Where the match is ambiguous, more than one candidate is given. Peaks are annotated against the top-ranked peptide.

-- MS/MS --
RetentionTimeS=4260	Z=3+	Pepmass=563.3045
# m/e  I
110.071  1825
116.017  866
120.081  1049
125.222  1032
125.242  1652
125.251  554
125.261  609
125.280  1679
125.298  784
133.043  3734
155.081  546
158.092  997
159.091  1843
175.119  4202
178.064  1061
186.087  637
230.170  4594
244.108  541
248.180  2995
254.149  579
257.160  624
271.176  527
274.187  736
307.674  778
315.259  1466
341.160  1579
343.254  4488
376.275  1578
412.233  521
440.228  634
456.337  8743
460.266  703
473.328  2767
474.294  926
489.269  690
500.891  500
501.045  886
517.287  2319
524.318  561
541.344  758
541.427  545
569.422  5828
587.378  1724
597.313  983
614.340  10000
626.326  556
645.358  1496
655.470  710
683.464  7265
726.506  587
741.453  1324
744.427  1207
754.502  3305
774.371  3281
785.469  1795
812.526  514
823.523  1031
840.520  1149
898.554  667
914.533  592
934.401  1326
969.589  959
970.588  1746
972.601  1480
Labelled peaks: 175.119 = y1 +R, 274.187 = y2 +V, 460.266 = y3 +W, 517.287 = y4 +G, 614.340 = y5 +P, 307.674 = y5++, 774.371 = y6 +C(cam), 934.401 = y7 +C(cam), 343.254 = b1 +(tmt)-I, 456.337 = b2 +L, 569.422 = b3 +L, 683.464 = b4 +N, 754.502 = b5 +A, 914.533 = b6 +C(cam), 158.092 = y1-NH3, 257.160 = y2-NH3, 597.313 = y5-NH3, 315.259 = a1, 541.427 = a3, 655.470 = a4, 726.506 = a5, 155.081 = PG internal, 186.087 = NA internal, 244.108 = GW internal, 341.160 = PGW internal, 440.228 = PGWV internal, 133.043 = Imm-C(cam), 159.091 = Imm-W, 230.170 = whole tag
Likeliest peptide: (tmt)-ILLNAC(cam)C(cam)PGWVR, 0.99
PTMs: a TMT 6/10/11-plex tag on the N-terminus, carbamidomethylation on C6 and carbamidomethylation on C7
Share of listed intensity explained: 65%
Cleavages seen: 11 of 11
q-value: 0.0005
From protein: carbonyl reductase (NADPH) (cbr1, A0A8C5CH23)
Protein's organism: Gadus morhua
Observed mass: 1686.892 Da
Order not shown by the fragments: none

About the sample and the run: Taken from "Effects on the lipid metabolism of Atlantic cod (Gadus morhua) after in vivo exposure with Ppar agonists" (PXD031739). The sample was obtained from Gadus morhua. Juvenile male Atlantic cod were injected with the Ppar agonists WY-14,643 or GW501516 at low and high dose, or with solvent control. Liver proteomics with TMT 10-plex labelling was used to study effects on lipid metabolism. Sample details: material: liver. Protease used: trypsin. Precursors were fragmented using HCD; instrument: Q Exactive.